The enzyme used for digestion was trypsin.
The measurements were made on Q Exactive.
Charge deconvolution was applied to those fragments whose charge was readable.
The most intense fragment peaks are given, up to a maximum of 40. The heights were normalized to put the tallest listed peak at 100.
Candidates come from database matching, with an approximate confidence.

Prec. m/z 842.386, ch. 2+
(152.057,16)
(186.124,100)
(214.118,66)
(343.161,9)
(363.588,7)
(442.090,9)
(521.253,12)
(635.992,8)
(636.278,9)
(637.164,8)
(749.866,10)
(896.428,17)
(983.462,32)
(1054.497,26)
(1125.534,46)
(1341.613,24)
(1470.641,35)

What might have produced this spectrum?
NVESEAASFLDQMSR (confidence 99%)

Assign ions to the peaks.
a2 186.124, b2 214.118, b3 343.161, y4 521.253, y5 636.278, y7 896.428, y8 983.462, y9 1054.497, y10 1125.534, y12 1341.613, y13 1470.641

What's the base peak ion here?
The m/z 186.124 peak is a2, meaning the first 2 residues (NV), charge 1+, minus CO.

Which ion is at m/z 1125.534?
The ion at m/z 1125.534 is y10, corresponding to the last 10 residues (AASFLDQMSR), charge 1+.

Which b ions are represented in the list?
b2 and b3.

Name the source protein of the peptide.
Proteasome activator complex subunit 3 (psme-3, Q95PZ7), residues 161 to 175.